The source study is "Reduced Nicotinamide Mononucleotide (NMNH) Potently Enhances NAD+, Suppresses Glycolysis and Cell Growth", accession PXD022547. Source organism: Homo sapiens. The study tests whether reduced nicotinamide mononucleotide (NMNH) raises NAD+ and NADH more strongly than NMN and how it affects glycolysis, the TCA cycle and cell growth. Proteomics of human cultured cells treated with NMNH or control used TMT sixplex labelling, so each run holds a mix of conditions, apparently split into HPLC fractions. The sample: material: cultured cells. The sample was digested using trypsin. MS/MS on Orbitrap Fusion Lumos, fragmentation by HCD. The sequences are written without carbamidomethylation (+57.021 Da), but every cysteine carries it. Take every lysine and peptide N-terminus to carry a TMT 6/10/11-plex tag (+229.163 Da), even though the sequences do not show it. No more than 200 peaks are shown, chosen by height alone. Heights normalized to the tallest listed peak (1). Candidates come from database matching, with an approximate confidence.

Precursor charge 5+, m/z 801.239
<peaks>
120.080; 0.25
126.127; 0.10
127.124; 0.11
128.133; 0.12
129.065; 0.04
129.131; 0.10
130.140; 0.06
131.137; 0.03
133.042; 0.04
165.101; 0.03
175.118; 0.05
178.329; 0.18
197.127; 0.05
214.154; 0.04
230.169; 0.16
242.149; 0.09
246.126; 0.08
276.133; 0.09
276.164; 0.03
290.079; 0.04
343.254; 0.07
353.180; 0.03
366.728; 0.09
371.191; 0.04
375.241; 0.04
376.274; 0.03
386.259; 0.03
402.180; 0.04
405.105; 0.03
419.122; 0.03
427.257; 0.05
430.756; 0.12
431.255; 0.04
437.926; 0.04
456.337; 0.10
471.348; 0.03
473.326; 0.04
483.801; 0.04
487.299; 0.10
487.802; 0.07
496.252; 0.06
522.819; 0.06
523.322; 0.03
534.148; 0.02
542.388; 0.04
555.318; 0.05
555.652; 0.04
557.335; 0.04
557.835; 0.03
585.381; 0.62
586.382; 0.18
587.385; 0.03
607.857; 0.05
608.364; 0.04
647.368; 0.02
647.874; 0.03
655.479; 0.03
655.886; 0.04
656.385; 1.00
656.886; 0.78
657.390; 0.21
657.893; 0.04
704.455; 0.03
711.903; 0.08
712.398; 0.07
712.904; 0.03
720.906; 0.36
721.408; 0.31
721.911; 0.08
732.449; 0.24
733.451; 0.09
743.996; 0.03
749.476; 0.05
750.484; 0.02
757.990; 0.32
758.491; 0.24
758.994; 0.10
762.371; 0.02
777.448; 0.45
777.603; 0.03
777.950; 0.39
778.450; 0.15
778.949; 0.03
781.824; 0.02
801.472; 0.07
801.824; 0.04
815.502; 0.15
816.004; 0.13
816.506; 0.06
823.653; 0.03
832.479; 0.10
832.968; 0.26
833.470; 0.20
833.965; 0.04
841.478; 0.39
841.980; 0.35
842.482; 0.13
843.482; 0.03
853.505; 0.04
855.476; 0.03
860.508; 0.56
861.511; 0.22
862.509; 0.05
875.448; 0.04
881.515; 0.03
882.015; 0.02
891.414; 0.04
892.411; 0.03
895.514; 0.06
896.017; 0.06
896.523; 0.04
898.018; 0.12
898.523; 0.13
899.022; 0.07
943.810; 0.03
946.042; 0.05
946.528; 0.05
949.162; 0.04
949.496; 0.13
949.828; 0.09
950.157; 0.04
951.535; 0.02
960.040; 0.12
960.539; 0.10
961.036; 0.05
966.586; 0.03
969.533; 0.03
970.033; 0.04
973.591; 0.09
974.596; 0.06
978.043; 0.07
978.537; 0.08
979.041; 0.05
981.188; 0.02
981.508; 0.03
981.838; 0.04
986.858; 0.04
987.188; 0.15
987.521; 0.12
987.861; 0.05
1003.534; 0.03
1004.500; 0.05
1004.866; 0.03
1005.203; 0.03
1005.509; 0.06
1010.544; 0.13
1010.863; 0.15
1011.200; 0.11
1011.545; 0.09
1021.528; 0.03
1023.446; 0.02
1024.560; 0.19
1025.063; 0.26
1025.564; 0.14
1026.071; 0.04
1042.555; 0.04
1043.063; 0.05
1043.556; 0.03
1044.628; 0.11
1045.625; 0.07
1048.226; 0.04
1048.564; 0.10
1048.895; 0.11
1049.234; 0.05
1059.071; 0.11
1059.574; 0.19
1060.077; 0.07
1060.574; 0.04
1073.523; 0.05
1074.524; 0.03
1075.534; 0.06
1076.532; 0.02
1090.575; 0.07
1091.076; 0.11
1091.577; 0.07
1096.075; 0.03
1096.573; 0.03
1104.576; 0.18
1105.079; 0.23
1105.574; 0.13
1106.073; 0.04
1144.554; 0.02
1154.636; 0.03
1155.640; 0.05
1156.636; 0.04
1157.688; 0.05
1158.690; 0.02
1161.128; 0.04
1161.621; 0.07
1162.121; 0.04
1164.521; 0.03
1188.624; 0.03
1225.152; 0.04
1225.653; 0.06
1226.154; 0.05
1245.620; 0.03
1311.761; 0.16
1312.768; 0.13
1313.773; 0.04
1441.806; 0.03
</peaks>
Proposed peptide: LLEFQLALKDCEECIQLEPTFIKGYTR
Chance of being right: 0.99
Other possibilities: -
Mods: only the fixed ones
Formula: C173[13C]12H296N39[15N]3O51S2
Intensity explained: 79%
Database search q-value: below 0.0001
Protein: Stress-induced-phosphoprotein 1 (STIP1, P31948)
Species: Homo sapiens
Order not fixed by the main ion series: G24-Y25
Annotation:
imm. F: 120.080
reporter: 126.127
reporter: 127.124
reporter: 128.133
reporter: 129.131
reporter: 130.140
reporter: 131.137
imm. C(cam): 133.042
y1: 175.118
internal QL-CO: 214.154
whole tag: 230.169
internal QL: 242.149
internal FQ: 276.133
y2: 276.164
internal CE: 290.079
b1: 343.254
internal QLE-H2O: 353.180
internal QLE: 371.191
internal CIQ: 402.180
internal DCE: 405.105
internal CEE: 419.122
y5^2+: 427.257
y9^3+: 437.926
b2: 456.337
internal LK: 471.348
y6^2+: 483.801
y4: 496.252
internal DCEE: 534.148
internal ALK: 542.388
y7^2+: 557.335
y7^2+ M+1: 557.835
b3: 585.381
b3 M+1: 586.382
b3 M+2: 587.385
y8^2+: 607.857
y8^2+ M+1: 608.364
y9-NH3^2+: 647.874
y9^2+: 656.385
y9^2+ M+1: 656.886
y9^2+ M+2: 657.390
y9^2+ M+3: 657.893
a4: 704.455
y10-H2O^2+: 711.903
y10^2+: 720.906
y10^2+ M+1: 721.408
y10^2+ M+2: 721.911
b4: 732.449
b4 M+1: 733.451
b9-NH3^2+: 749.476
b9^2+: 757.990
b9^2+ M+1: 758.491
b9^2+ M+2: 758.994
internal KDCE: 762.371
y11^2+: 777.448
y11^2+ M+1: 777.950
y11^2+ M+2: 778.450
y11^2+ M+3: 778.949
b10^2+: 815.502
b10^2+ M+1: 816.004
b10^2+ M+2: 816.506
y12-H2O^2+: 832.479
y12-NH3^2+: 832.968
y12-NH3^2+ M+1: 833.470
y12-NH3^2+ M+2: 833.965
y12^2+: 841.478
y12^2+ M+1: 841.980
y12^2+ M+2: 842.482
y5: 853.505
b5: 860.508
b5 M+1: 861.511
b5 M+2: 862.509
b11^2+: 895.514
b11^2+ M+1: 896.017
b11^2+ M+2: 896.523
y13^2+: 898.018
y13^2+ M+1: 898.523
y13^2+ M+2: 899.022
y19^3+: 949.162
y19^3+ M+1: 949.496
y19^3+ M+2: 949.828
y19^3+ M+3: 950.157
b12^2+: 960.040
b12^2+ M+1: 960.539
b12^2+ M+2: 961.036
y6: 966.586
b6: 973.591
b6 M+1: 974.596
y14^2+: 978.043
y14^2+ M+1: 978.537
y14^2+ M+2: 979.041
y20^3+: 986.858
y20^3+ M+1: 987.188
y20^3+ M+2: 987.521
y20^3+ M+3: 987.861
b13^2+: 1024.560
b13^2+ M+1: 1025.063
b13^2+ M+2: 1025.564
b13^2+ M+3: 1026.071
y15^2+: 1042.555
y15^2+ M+1: 1043.063
y15^2+ M+2: 1043.556
b7: 1044.628
b7 M+1: 1045.625
y22^3+: 1048.226
y22^3+ M+1: 1048.564
y22^3+ M+2: 1048.895
y22^3+ M+3: 1049.234
b14^2+: 1104.576
b14^2+ M+1: 1105.079
b14^2+ M+2: 1105.574
b14^2+ M+3: 1106.073
b15^2+: 1161.128
b15^2+ M+1: 1161.621
b15^2+ M+2: 1162.121
b16^2+: 1225.152
b16^2+ M+1: 1225.653
b16^2+ M+2: 1226.154
y9: 1311.761
y9 M+1: 1312.768
y9 M+2: 1313.773